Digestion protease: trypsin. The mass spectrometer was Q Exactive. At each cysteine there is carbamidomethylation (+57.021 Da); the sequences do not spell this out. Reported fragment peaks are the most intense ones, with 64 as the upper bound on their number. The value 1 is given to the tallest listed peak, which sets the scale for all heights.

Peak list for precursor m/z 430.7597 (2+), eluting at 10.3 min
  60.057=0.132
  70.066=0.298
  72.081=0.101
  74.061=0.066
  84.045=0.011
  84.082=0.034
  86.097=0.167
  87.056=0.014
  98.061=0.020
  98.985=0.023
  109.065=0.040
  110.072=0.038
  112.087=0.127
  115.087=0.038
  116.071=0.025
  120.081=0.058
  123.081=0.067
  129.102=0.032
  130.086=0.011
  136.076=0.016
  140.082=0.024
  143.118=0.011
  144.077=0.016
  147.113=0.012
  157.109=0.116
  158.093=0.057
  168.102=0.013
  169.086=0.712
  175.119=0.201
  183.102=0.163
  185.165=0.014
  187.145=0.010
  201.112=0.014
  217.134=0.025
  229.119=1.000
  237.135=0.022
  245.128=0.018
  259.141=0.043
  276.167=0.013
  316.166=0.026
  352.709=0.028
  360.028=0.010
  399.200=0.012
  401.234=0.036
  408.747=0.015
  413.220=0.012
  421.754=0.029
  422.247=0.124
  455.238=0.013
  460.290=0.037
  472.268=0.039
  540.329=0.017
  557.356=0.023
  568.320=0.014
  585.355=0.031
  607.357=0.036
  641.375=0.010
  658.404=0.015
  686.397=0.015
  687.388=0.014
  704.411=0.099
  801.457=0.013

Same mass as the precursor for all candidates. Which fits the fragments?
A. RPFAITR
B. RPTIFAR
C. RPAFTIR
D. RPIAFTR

A
Number of matched b and y ions: 10 for A, 5 for B, 6 for C and 7 for D.

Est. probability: 99%
Assigned peaks:
70.066  Imm-P
175.119  y1
86.097  Imm-L/I
112.087  Imm-R-NH3
422.247  precursor-NH3^2+
157.109  y1-H2O
704.411  y6
74.061  Imm-T
120.081  Imm-F
158.093  y1-NH3
259.141  y2-NH3
472.268  b4
460.290  y4
607.357  y5
401.234  b3
585.355  b5
421.754  precursor-H2O^2+
352.709  y6^2+
316.166  int PFA
557.356  a5
237.135  b2-NH3
686.397  b6
658.404  a6
687.388  y6-NH3
568.320  b5-NH3
455.238  b4-NH3
276.167  y2